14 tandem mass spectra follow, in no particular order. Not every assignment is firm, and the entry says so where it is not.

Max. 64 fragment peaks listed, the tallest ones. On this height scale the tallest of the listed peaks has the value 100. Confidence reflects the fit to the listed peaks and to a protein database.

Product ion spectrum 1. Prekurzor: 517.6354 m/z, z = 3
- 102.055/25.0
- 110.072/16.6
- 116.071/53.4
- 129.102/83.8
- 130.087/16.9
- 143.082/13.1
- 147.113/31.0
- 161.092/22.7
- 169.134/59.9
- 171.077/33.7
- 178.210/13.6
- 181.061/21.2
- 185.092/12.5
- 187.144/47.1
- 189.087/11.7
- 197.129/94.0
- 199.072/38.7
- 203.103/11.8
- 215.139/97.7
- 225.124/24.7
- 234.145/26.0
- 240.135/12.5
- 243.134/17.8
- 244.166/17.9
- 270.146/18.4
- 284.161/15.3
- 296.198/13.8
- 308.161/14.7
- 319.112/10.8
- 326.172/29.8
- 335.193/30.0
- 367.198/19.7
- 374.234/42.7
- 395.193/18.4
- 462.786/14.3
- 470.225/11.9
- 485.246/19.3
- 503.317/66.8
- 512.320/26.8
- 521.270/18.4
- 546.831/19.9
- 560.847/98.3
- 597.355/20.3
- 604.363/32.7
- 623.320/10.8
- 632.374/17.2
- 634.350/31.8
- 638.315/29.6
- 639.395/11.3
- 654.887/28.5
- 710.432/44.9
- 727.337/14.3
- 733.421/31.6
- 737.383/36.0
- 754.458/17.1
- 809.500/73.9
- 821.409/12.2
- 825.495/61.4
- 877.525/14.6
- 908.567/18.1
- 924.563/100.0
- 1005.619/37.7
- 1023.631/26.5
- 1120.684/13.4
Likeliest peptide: none found

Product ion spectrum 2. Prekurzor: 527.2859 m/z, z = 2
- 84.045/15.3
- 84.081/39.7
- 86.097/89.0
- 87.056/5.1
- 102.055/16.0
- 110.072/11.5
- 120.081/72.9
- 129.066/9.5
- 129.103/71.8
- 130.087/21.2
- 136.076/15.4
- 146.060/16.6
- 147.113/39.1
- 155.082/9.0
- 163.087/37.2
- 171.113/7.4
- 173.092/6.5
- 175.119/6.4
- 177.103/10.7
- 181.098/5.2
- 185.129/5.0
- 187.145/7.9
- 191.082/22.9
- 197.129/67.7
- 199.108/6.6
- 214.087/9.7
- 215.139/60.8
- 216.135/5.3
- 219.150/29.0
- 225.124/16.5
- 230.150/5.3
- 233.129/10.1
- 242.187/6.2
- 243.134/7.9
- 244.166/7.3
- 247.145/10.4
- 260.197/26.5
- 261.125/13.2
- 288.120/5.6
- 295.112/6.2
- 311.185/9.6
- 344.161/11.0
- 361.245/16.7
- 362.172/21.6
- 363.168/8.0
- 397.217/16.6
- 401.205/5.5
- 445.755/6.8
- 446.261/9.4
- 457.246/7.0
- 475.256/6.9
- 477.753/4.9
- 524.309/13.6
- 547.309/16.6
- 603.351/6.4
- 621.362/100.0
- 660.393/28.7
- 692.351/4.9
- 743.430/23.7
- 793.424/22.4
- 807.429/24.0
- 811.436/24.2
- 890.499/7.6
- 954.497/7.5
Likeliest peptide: VFM[+15.9949]LTGEIK
Confidence in the match: 99%
Modifications: oxidation on M3
Mass error: -0.4 ppm
Residues the ladder does not order: G6-E7
Fragment ions: [(147.113, "y1 +K"), (260.197, "y2 +I"), (446.261, "y4 +GE"), (547.309, "y5 +T"), (660.393, "y6 +L"), (807.429, "y7 +M[+15.9949]"), (954.497, "y8 +F"), (477.753, "y8²⁺"), (247.145, "b2 +VF"), (129.103, "y1-H2O"), (130.087, "y1-NH3"), (242.187, "y2-H2O"), (743.430, "y7-CH4SO"), (890.499, "y8-CH4SO"), (445.755, "y8-CH4SO²⁺"), (219.150, "a2"), (288.120, "int TGE"), (344.161, "int M[+15.9949]LT-H2O"), (362.172, "int M[+15.9949]LT"), (401.205, "int LTGE"), (84.045, "imm(E-H2O)"), (84.081, "imm(K-NH3)"), (86.097, "imm(L/I)"), (102.055, "imm(E)"), (120.081, "imm(F)")]

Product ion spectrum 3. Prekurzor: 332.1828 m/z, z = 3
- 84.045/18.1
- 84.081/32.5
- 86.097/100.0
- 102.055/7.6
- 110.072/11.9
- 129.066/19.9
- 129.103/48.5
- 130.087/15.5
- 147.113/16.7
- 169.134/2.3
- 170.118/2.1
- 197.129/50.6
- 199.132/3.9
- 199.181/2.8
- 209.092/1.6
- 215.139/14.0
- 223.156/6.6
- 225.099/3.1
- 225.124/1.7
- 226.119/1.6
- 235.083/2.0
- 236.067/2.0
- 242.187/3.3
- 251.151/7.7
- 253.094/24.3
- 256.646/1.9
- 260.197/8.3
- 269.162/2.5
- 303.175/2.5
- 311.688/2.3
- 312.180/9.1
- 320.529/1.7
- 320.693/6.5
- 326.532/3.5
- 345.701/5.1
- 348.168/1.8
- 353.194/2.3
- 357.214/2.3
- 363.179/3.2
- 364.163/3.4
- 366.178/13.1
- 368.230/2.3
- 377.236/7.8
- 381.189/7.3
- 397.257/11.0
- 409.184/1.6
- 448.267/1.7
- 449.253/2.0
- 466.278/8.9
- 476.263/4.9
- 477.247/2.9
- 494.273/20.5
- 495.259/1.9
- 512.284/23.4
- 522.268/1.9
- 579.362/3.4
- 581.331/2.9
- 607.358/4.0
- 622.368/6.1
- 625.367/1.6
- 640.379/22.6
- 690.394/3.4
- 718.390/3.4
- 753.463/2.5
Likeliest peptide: [-18.0106]-EN[+0.9840]KKHN[+0.9840]IK
Confidence in the match: 98%
Modifications: cyclisation to pyroglutamate on the N-terminus, deamidation on N2 and deamidation on N6
Mass error: +2.2 ppm
Residues the ladder does not order: E1-K3, H5-N6
Fragment ions: [(147.113, "y1 +K"), (260.197, "y2 +I"), (512.284, "y4 +HN[+0.9840]"), (256.646, "y4²⁺"), (640.379, "y5 +K"), (320.693, "y5²⁺"), (129.103, "y1-H2O"), (130.087, "y1-NH3"), (242.187, "y2-H2O"), (357.214, "y3-H2O"), (494.273, "y4-H2O"), (495.259, "y4-NH3"), (312.180, "y5-NH3²⁺"), (84.045, "a1"), (366.178, "int HN[+0.9840]I"), (381.189, "int KHN[+0.9840]"), (84.081, "imm(K-NH3)"), (86.097, "imm(L/I)"), (102.055, "imm(E)"), (110.072, "imm(H)")]

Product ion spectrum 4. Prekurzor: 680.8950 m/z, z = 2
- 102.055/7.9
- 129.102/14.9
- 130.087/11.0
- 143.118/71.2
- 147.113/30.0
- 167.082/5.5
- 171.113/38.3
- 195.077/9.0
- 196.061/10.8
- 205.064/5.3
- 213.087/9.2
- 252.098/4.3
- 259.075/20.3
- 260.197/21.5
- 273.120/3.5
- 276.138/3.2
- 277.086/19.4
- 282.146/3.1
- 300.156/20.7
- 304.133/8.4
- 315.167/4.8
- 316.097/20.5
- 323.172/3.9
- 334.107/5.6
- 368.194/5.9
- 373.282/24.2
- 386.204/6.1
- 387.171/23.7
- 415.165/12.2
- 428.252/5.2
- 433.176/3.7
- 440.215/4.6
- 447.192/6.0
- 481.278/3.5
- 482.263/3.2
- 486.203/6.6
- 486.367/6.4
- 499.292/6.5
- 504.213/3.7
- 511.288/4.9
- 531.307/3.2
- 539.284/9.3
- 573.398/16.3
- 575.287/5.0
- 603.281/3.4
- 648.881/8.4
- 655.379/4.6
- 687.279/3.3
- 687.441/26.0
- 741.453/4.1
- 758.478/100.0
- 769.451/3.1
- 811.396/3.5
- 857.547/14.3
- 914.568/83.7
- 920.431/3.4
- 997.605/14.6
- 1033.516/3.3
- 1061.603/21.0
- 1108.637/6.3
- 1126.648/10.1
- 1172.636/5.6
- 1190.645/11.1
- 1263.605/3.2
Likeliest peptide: unknown

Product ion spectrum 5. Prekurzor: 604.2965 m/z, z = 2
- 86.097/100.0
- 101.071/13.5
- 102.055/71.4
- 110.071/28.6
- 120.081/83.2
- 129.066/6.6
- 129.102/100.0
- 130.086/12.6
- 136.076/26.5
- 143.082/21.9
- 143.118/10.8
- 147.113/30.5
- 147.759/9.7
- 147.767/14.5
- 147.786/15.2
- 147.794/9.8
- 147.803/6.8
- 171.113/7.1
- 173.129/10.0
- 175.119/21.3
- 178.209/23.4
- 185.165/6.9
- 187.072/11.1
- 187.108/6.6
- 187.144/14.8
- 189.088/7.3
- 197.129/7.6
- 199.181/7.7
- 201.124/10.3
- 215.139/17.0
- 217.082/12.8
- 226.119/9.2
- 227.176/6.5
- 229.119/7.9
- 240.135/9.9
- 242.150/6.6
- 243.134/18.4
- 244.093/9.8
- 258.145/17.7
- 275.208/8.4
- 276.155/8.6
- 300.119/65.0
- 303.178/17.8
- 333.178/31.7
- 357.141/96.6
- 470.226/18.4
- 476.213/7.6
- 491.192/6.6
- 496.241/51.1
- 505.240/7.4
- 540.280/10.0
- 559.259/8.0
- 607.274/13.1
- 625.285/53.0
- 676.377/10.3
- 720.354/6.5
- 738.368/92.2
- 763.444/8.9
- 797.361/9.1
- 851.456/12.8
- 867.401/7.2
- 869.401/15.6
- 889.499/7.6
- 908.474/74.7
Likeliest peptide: unknown

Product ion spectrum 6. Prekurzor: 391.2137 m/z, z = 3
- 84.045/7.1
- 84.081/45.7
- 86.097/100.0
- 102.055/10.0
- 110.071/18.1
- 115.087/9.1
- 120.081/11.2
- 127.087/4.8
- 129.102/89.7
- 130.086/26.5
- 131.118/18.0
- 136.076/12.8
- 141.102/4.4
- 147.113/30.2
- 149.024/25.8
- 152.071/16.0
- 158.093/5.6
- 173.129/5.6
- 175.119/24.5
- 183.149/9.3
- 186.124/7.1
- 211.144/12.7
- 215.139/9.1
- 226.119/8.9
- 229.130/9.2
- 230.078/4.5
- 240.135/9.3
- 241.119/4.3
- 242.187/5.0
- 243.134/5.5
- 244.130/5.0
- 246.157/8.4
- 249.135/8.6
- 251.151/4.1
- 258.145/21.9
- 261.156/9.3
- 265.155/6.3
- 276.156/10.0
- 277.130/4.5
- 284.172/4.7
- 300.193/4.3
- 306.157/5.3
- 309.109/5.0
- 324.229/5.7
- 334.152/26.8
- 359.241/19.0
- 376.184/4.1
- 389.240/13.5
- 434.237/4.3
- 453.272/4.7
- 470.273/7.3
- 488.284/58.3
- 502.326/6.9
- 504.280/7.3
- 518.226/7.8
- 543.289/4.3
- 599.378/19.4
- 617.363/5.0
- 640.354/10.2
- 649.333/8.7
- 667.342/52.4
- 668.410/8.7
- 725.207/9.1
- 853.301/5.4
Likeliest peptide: unidentified

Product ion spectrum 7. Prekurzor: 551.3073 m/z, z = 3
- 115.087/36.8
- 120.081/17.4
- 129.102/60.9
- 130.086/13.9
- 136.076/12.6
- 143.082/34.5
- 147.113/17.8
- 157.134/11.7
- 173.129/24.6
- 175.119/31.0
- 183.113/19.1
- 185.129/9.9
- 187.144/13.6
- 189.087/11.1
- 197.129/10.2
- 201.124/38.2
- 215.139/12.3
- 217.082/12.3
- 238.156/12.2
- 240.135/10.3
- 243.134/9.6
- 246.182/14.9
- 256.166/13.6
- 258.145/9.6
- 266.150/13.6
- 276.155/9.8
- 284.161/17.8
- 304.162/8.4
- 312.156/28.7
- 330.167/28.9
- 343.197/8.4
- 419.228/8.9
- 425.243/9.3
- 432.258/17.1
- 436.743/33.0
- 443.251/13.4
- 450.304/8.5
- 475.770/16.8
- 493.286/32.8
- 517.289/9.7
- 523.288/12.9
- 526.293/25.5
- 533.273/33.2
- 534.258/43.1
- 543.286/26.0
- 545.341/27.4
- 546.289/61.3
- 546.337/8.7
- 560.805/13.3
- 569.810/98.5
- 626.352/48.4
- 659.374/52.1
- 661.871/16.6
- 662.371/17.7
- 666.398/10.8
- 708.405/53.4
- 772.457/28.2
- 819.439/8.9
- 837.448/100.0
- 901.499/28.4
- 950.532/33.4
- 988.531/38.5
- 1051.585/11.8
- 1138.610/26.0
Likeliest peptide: no reliable match

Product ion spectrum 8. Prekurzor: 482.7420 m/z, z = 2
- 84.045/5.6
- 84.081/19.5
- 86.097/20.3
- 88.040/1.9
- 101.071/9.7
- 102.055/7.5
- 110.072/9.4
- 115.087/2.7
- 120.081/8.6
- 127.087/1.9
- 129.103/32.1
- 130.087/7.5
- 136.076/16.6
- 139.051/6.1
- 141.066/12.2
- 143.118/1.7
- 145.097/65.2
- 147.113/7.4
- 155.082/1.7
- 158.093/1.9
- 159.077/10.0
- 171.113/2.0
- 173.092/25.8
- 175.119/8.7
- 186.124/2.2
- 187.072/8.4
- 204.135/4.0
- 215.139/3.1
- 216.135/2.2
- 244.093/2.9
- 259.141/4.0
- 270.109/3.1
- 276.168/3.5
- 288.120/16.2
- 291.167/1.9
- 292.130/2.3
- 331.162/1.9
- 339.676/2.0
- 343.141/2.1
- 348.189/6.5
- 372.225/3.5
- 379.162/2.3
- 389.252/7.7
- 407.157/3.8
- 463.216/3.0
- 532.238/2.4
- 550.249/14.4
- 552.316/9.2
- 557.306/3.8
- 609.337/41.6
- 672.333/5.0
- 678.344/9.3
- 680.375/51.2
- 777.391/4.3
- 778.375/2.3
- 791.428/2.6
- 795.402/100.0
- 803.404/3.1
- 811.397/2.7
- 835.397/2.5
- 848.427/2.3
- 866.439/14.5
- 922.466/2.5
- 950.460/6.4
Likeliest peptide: unknown

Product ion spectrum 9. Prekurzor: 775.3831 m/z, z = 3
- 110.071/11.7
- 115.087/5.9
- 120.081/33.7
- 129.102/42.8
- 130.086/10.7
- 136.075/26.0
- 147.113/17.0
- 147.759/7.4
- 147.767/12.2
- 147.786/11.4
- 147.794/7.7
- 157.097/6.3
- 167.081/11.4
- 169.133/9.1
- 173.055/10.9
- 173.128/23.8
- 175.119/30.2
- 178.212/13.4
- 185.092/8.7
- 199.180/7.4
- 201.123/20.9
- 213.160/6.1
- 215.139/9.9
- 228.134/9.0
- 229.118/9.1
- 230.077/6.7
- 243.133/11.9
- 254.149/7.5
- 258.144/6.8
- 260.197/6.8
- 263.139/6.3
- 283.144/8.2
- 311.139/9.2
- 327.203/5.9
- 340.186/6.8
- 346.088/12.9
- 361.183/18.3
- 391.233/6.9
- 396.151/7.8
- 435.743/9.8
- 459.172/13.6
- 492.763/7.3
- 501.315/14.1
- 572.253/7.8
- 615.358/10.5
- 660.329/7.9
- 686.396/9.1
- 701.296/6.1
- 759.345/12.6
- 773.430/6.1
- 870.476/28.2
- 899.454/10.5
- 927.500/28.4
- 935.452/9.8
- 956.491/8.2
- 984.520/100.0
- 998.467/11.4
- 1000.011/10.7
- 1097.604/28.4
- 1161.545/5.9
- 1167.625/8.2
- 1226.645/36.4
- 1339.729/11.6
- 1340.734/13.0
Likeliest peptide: DGGPSLDDN[+0.9840]LIEIGGPSANPTKR
Confidence in the match: 99%
Modifications: deamidation on N9
Mass error: -0.7 ppm
Residues the ladder does not order: D1-G2, P4-L6, D7-L10, P20-K22
Fragment ions: [(175.119, "y1 +R"), (501.315, "y4 +PTK"), (615.358, "y5 +N"), (686.396, "y6 +A"), (773.430, "y7 +S"), (870.476, "y8 +P"), (435.743, "y8²⁺"), (927.500, "y9 +G"), (984.520, "y10 +G"), (492.763, "y10²⁺"), (1097.604, "y11 +I"), (1226.645, "y12 +E"), (1339.729, "y13 +I"), (899.454, "y17²⁺"), (173.055, "b2 +DG"), (230.077, "b3 +G"), (396.151, "b5-H2O"), (228.134, "int IGG"), (283.144, "int ANP"), (327.203, "int PTK"), (346.088, "int DDN[+0.9840]"), (459.172, "int LDDN[+0.9840]"), (1340.734, "y13 isotope")]

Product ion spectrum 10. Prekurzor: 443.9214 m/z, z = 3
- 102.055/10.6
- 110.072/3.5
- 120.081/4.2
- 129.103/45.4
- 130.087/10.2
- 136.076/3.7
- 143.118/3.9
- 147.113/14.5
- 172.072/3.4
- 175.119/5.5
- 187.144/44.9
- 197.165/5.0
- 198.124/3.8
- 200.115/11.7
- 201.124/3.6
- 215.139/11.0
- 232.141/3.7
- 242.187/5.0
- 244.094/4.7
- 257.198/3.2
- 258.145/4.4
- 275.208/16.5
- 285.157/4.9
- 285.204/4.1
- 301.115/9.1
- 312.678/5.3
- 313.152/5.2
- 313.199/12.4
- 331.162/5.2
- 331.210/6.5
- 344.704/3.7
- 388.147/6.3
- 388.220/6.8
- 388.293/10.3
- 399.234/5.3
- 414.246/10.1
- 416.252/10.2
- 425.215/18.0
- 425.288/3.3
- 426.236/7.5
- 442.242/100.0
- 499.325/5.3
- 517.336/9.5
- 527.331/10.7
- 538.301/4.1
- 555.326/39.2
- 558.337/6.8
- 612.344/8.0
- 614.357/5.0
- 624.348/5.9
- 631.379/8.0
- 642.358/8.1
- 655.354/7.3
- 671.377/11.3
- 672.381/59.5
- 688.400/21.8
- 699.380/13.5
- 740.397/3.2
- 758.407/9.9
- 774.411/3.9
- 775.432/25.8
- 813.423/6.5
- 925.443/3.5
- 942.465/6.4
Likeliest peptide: [+42.0106]-RIELSGNEIKK isolated at M+1
Confidence in the match: 99%
Modifications: acetylation on the N-terminus
Residues the ladder does not order: R1-L4
Fragment ions: [(147.113, "y1 +K"), (275.208, "y2 +K"), (388.293, "y3 +I"), (517.336, "y4 +E"), (631.379, "y5 +N"), (688.400, "y6 +G"), (344.704, "y6²⁺"), (775.432, "y7 +S"), (388.220, "y7²⁺"), (129.103, "y1-H2O"), (130.087, "y1-NH3"), (257.198, "y2-H2O"), (499.325, "y4-H2O"), (614.357, "y5-NH3"), (671.377, "y6-NH3"), (758.407, "y7-NH3"), (258.145, "int LSG"), (301.115, "int GNE"), (388.147, "int SGNE"), (102.055, "imm(E)"), (672.381, "y6-NH3 isotope")]

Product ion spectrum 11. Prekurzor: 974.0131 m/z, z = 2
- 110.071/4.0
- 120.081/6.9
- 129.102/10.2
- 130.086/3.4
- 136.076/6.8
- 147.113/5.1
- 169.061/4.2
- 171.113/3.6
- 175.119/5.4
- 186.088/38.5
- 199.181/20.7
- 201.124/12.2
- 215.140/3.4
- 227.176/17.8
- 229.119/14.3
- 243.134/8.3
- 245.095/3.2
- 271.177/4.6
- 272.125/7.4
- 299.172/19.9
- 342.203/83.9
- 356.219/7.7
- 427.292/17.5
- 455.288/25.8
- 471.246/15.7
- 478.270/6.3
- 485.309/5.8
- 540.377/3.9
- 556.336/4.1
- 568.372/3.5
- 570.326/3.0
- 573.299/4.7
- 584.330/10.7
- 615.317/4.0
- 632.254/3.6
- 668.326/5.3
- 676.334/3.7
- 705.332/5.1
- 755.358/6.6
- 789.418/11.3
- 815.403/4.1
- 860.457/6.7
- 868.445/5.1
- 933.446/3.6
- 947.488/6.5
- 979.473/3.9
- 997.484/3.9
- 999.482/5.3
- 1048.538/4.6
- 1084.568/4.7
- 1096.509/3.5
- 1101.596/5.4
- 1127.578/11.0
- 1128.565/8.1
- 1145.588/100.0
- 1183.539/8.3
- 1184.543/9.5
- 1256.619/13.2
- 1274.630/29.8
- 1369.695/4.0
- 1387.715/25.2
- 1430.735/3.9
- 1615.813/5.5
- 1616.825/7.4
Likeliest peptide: unassigned

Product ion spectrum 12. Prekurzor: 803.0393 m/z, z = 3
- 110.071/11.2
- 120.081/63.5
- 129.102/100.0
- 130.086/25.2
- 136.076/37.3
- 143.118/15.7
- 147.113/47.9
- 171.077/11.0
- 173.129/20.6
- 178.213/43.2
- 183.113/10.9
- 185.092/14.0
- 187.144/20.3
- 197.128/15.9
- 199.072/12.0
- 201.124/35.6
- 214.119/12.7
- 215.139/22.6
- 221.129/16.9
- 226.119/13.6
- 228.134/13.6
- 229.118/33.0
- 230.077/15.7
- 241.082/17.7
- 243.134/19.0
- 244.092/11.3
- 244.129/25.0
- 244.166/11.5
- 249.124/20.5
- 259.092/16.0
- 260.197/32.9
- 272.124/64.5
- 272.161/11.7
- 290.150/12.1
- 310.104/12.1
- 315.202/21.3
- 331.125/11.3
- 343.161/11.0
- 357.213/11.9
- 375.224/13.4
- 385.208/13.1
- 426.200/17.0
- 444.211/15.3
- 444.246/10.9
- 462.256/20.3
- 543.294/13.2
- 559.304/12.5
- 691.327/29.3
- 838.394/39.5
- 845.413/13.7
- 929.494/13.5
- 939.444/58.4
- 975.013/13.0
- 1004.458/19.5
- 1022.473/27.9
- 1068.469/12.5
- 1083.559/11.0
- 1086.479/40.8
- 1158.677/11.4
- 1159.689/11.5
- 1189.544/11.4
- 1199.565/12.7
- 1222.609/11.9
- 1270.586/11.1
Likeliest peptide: LDNTFTGIEESLM[+15.9949]TFNDSDLK isolated at M+1
Confidence in the match: 99%
Modifications: oxidation on M13
Residues the ladder does not order: L1-D2, F5-S11, N16-D17
Fragment ions: [(147.113, "y1 +K"), (260.197, "y2 +L"), (375.224, "y3 +D"), (462.256, "y4 +S"), (691.327, "y6 +ND"), (838.394, "y7 +F"), (939.444, "y8 +T"), (1086.479, "y9 +M[+15.9949]"), (1199.565, "y10 +L"), (229.118, "b2 +LD"), (343.161, "b3 +N"), (444.211, "b4 +T"), (129.102, "y1-H2O"), (130.086, "y1-NH3"), (357.213, "y3-H2O"), (444.246, "y4-H2O"), (1022.473, "y9-CH4SO"), (1068.469, "y9-H2O"), (1222.609, "y11-CH4SO"), (426.200, "b4-H2O"), (845.413, "b8-NH3"), (1189.544, "b11-H2O"), (201.124, "a2"), (215.139, "int IE-CO"), (221.129, "int TF-CO"), (230.077, "int DN"), (241.082, "int EE-H2O"), (243.134, "int IE"), (249.124, "int TF"), (259.092, "int EE"), (272.161, "int TGI"), (331.125, "int DNT"), (120.081, "imm(F)")]

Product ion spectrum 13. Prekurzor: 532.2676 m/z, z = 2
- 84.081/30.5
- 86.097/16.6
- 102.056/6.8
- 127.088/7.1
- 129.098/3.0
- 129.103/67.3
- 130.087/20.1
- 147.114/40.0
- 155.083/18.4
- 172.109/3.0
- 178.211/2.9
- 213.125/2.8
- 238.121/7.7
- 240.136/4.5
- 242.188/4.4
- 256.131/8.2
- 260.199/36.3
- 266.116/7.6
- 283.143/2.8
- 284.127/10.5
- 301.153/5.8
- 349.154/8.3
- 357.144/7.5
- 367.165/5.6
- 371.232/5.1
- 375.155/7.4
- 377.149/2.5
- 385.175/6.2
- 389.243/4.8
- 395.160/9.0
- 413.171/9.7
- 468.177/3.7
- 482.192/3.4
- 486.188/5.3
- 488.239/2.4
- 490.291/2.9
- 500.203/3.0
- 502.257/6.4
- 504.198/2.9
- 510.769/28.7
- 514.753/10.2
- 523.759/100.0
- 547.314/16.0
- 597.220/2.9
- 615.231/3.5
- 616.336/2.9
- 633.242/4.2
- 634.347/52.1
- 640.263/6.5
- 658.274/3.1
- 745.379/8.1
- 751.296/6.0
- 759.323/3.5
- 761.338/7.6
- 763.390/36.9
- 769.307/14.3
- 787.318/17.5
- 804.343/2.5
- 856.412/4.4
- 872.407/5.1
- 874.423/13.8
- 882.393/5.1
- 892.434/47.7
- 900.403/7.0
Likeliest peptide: unknown

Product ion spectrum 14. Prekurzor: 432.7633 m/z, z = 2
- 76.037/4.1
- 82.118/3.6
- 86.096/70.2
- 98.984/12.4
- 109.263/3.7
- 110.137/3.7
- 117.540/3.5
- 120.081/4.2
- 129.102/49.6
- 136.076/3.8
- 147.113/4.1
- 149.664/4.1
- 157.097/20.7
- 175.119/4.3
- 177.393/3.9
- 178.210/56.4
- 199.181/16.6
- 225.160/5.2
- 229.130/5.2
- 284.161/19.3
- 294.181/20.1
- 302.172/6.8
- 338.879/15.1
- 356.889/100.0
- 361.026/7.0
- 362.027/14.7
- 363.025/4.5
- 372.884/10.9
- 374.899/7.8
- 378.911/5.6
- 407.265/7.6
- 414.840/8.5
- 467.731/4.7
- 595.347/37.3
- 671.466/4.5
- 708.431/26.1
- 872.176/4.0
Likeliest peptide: [+42.0106]-LISTLFK isolated at M+1
Confidence in the match: 90%
Modifications: acetylation on the N-terminus
Residues the ladder does not order: S3-T4
Fragment ions: [(147.113, "y1 +K"), (294.181, "y2 +F"), (407.265, "y3 +L"), (595.347, "y5 +ST"), (708.431, "y6 +I"), (129.102, "y1-H2O"), (284.161, "int IST-H2O"), (302.172, "int IST"), (86.096, "imm(L/I)"), (120.081, "imm(F)")]

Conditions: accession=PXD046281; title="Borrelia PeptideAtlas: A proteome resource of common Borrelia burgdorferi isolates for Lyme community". Sample from Borreliella burgdorferi.